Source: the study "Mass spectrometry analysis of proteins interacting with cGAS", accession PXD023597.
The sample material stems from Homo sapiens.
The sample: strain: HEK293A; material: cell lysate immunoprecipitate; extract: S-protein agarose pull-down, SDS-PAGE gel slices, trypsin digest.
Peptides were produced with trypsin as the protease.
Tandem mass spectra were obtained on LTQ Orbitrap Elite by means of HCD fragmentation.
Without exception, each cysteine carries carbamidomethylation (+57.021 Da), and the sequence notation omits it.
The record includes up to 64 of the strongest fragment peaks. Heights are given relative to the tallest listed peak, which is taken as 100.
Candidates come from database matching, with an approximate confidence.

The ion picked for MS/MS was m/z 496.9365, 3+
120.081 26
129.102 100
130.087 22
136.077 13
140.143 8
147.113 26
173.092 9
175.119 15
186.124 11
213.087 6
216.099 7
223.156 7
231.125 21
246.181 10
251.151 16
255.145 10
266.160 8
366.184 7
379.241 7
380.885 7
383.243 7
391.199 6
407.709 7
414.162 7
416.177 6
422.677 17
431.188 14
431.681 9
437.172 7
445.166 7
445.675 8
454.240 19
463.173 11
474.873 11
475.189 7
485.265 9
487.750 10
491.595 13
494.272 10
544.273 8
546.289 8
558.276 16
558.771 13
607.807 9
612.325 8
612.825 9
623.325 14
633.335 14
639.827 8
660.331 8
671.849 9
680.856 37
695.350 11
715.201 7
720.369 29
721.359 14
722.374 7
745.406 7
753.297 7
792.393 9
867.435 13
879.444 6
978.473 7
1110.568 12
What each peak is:
120.081,F immonium
129.102,y(1)-H2O
130.087,y(1)-NH3
136.077,Y immonium
147.113,y(1)
246.181,y(2)
266.160,b(2)
379.241,b(3)
383.243,y(3)
391.199,DKF internal
454.240,y(11)+++
494.272,b(4)
612.325,y(10)++
612.825,y(10)++ isotope
633.335,y(5)
671.849,b(11)++
680.856,y(11)++
720.369,y(6)
867.435,y(7)
1110.568,y(9)
Best match: KHLDKFSSYHVK
ID confidence: very strong
Modified residues: none
Calculated monoisotopic mass: 1487.7885 Da
Share of listed intensity explained: 48%
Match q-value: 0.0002
Source protein: Cyclic GMP-AMP synthase (CGAS, Q8N884)
Residues: 428-439
Species: Homo sapiens
Observed mass: 1487.788 Da
Residues whose order the peaks leave open: S8-Y9